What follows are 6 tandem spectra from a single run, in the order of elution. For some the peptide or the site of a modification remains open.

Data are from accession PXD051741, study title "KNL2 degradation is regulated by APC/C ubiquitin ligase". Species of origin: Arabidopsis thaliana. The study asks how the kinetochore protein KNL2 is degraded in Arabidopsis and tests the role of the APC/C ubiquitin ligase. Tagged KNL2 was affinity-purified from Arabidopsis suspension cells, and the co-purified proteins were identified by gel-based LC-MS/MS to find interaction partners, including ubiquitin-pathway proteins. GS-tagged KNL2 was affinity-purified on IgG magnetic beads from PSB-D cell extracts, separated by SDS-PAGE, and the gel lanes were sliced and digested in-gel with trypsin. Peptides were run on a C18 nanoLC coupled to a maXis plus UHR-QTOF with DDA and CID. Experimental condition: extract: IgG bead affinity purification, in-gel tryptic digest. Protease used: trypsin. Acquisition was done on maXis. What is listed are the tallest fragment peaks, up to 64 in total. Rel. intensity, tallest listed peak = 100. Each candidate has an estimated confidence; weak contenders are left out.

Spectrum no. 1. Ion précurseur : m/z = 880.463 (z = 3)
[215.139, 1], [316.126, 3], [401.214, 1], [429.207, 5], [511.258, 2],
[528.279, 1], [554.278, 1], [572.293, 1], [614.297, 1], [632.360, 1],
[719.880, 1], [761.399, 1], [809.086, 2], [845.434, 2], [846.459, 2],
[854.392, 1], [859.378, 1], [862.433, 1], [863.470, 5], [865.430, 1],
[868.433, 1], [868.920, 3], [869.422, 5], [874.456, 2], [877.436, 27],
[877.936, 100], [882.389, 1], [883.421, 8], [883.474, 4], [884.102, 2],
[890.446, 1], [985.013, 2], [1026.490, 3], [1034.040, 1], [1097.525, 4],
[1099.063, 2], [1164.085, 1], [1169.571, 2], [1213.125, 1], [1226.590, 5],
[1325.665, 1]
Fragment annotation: 863.470 -> y15(2+) | 809.086 -> y21(3+) | 985.013 -> y17(2+) | 874.456 -> precursor-H2O(3+) | 1099.063 -> y19(2+) | 1213.125 -> y21(2+) | 215.139 -> b2 | 572.293 -> b5 | 554.278 -> b5-H2O
Interpretation: TIVEEVQDGKVISSREQVHQTTR
Posterior probability: 60%
Precursor neutral mass: 2638.367 Da

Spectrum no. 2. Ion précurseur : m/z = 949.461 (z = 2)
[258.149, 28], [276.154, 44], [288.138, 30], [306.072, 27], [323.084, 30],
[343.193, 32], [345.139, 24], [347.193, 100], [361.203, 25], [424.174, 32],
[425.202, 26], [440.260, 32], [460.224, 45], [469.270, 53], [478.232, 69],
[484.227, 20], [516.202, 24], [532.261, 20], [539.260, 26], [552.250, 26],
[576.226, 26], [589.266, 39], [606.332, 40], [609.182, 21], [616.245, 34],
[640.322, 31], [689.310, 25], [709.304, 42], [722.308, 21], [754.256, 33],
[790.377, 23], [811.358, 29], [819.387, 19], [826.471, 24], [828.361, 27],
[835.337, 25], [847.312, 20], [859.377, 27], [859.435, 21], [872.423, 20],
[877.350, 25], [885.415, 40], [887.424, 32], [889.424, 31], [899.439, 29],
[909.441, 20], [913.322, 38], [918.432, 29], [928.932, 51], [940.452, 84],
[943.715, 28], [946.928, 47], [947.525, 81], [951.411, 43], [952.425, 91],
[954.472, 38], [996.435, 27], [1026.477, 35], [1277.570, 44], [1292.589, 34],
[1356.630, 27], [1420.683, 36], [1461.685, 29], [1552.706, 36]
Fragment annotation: 347.193 -> y3 | 940.452 -> precursor-H2O(2+) | 478.232 -> y4 | 460.224 -> y4-H2O | 276.154 -> y2 | 606.332 -> y5 | 1420.683 -> b11 | 1026.477 -> y8 | 1292.589 -> b10 | 258.149 -> y2-H2O | 552.250 -> YEKM internal | 872.423 -> b7
Interpretation: ILNEMRDQYEKMAEK
Posterior probability: 90%
Modifications: none
Chemical formula: C80H132N22O27S2
Calculated monoisotopic mass: 1896.9074 Da
Share of listed intensity explained: 25%
Backbone bonds with an ion: 5 of 14
Precursor neutral mass: 1896.907 Da

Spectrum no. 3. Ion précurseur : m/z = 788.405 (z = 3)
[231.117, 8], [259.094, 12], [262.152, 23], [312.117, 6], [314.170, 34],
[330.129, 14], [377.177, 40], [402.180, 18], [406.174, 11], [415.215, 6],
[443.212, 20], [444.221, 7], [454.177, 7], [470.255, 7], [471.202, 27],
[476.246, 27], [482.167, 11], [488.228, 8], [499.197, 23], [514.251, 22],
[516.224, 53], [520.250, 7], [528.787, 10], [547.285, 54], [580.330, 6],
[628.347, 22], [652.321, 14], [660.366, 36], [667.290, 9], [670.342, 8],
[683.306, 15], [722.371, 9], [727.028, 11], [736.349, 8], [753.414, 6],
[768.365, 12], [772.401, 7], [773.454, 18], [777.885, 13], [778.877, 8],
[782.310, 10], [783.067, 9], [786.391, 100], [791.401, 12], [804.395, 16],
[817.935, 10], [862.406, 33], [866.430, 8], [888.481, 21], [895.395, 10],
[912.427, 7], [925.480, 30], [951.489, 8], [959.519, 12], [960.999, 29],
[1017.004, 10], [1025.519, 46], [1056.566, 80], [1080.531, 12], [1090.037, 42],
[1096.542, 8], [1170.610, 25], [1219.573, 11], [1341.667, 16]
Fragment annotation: 1025.519 -> y16(2+) | 1090.037 -> y17(2+) | 314.170 -> b3 | 925.480 -> y14(2+) | 960.999 -> y15(2+) | 514.251 -> b5 | 443.212 -> b4 | 330.129 -> EEA internal | 652.321 -> y4 | 727.028 -> y17(3+) | 1017.004 -> y16-NH3(2+) | 817.935 -> y12(2+) | 753.414 -> y11(2+) | 312.117 -> EEA-H2O internal | 415.215 -> a4
Interpretation: ALEEANTELEVKIRDWYQR
Posterior probability: 90%
Modifications: none
Chemical formula: C104H163N29O34
Calculated monoisotopic mass: 2362.1917 Da
Share of listed intensity explained: 25%
Backbone bonds with an ion: 7 of 18
Organism: Homo sapiens
Precursor neutral mass: 2362.193 Da

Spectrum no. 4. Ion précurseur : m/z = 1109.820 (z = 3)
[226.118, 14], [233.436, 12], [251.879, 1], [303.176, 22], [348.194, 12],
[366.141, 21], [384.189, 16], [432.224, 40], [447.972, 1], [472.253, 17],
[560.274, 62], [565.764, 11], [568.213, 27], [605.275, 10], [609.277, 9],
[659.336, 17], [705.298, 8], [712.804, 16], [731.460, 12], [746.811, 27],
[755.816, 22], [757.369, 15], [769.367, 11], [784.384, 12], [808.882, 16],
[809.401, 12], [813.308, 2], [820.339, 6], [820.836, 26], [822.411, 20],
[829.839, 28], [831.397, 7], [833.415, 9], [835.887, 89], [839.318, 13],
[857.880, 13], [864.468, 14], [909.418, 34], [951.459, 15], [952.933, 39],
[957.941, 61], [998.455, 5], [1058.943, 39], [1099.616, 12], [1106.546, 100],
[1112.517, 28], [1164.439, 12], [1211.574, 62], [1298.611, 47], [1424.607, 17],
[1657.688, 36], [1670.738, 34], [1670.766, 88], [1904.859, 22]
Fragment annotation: 835.887 -> y14(2+) | 1670.766 -> y14 | 1211.574 -> y9 | 560.274 -> y4 | 1298.611 -> y10 | 432.224 -> y3 | 952.933 -> y16(2+) | 1058.943 -> b22(2+) | 1657.688 -> b17 | 909.418 -> y15(2+) | 746.811 -> b16-H2O(2+) | 568.213 -> b6 | 820.836 -> b17-NH3(2+) | 1904.859 -> y16 | 303.176 -> y2 | 755.816 -> b16(2+) | 822.411 -> y6 | 659.336 -> y5 | 951.459 -> y7 | 348.194 -> FLS internal | 820.339 -> b17-H2O(2+)
Interpretation: GGSNHDGGSSGSYFLSFPSSTSPYEYVQEQR
Posterior probability: 90%
Modifications: none
Chemical formula: C144H203N39O53
Calculated monoisotopic mass: 3326.4388 Da
Share of listed intensity explained: 57%
Backbone bonds with an ion: 12 of 30
Organism: Homo sapiens
Precursor neutral mass: 3326.438 Da

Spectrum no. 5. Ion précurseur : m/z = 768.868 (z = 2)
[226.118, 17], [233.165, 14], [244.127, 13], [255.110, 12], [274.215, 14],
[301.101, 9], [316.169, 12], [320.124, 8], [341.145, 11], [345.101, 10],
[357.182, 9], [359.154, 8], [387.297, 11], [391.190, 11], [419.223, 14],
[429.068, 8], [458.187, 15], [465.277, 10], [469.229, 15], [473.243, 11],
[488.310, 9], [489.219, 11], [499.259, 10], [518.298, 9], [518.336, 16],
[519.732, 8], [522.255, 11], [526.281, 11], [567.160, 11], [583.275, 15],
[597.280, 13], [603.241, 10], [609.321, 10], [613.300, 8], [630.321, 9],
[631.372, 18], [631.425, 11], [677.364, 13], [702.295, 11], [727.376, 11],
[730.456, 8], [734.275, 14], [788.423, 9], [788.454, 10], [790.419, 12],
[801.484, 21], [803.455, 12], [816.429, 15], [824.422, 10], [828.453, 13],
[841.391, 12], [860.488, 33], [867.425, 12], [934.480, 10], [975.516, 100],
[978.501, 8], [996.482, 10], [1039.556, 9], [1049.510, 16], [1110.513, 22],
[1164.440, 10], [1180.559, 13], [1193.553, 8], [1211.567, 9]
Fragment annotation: 1049.510 -> y9 | 734.275 -> b7 | 803.455 -> y7 | 603.241 -> b6 | 1164.440 -> b11 | 934.480 -> y8 | 488.310 -> y4 | 630.321 -> y12-NH3(2+)
Interpretation: [Acetyl]-MSGGLDMSLDDIIK
Posterior probability: 90%
Modifications: acetylation on the N-terminus
Chemical formula: C64H109N15O24S2
Calculated monoisotopic mass: 1535.7211 Da
Share of listed intensity explained: 11%
Backbone bonds with an ion: 5 of 13
Precursor neutral mass: 1535.721 Da

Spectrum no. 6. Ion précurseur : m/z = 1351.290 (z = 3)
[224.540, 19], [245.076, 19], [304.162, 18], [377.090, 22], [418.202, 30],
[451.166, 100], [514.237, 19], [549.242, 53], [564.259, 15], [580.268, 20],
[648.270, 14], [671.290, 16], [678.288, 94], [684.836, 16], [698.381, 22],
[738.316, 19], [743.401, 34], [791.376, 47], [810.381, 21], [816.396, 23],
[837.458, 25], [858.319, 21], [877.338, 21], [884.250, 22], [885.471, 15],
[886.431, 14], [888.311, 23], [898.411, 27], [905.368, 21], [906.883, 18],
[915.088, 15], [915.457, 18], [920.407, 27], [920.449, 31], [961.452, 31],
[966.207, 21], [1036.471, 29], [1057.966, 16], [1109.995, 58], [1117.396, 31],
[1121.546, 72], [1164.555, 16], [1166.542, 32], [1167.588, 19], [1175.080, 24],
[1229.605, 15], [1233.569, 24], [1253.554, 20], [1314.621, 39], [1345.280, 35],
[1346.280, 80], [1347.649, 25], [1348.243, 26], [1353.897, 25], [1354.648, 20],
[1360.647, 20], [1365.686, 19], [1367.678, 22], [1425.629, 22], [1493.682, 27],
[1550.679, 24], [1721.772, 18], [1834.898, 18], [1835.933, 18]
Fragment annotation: 678.288 -> y5 | 1109.995 -> y18(2+) | 549.242 -> y4 | 791.376 -> y6 | 1345.280 -> precursor-H2O(3+) | 1166.542 -> y19(2+) | 961.452 -> b8 | 418.202 -> y3 | 1036.471 -> y17(2+) | 920.407 -> y7 | 1493.682 -> y25-H2O(2+) | 1550.679 -> b13 | 1233.569 -> b11 | 1253.554 -> y9 | 304.162 -> y2
Interpretation: VIDLDEEFSANWMAVIFFISGNEGNWFEIEMNER
Posterior probability: 90%
Modifications: none
Chemical formula: C184H263N43O57S2
Calculated monoisotopic mass: 4050.8444 Da
Share of listed intensity explained: 31%
Backbone bonds with an ion: 13 of 33
Organism: Homo sapiens
Precursor neutral mass: 4050.848 Da